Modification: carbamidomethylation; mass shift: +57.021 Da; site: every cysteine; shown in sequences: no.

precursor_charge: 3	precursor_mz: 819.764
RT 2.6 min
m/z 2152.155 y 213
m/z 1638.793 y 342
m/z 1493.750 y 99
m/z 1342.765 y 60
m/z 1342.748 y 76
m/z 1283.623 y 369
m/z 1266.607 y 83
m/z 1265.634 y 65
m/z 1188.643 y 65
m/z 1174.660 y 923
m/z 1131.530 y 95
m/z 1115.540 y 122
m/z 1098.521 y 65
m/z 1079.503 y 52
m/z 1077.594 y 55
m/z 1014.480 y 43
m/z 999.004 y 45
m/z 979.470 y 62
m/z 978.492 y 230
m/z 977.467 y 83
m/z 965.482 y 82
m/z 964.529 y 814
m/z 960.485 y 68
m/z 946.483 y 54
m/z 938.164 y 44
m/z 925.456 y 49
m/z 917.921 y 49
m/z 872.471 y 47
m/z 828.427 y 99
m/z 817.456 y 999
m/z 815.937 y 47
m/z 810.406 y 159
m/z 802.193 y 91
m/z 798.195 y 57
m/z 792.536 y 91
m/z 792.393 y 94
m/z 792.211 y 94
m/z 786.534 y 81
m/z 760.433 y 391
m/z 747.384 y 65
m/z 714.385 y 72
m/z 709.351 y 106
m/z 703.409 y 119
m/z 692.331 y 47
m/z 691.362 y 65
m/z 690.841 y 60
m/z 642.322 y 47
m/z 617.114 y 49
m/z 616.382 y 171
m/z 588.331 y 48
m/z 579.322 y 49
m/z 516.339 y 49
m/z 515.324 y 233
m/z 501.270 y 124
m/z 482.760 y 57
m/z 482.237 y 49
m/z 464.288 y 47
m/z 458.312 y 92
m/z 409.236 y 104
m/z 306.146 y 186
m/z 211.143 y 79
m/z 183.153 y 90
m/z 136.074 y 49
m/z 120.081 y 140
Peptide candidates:
1. GFTPPTLNADTPAPIFGGSTGGLLR (0.99)
Modified residues: none
Chemical formula: C111H173N29O34
Theoretical neutral mass: 2456.2700 Da
Cleavages seen: 14 of 24
Fragment matches:
immonium F	120.081
internal-PI	211.143
b(3)	306.146
y(9) 2+	409.236
y(4)	458.312
b(5)-H2O	482.237
y(10) 2+	482.760
y(5)	515.324
y(12)-NH3 2+	579.322
y(6)	616.382
y(7)	703.409
b(7)	714.385
y(8)	760.433
b(8)-H2O	810.406
y(9)	817.456
b(8)	828.427
y(18) 2+	872.471
y(10)	964.529
b(10)	1014.480
y(11)	1077.594
b(11)-NH3	1098.521
b(11)	1115.540
y(12)	1174.660
b(13)-H2O	1265.634
b(13)-NH3	1266.607
b(13)	1283.623
y(14)	1342.748
b(15)	1493.750
y(22)	2152.155

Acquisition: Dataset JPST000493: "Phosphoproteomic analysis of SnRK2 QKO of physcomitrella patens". Conditions of this sample: organism: Physcomitrella patens. The proteins had been digested by trypsin. Note that the instrument was TripleTOF 5600.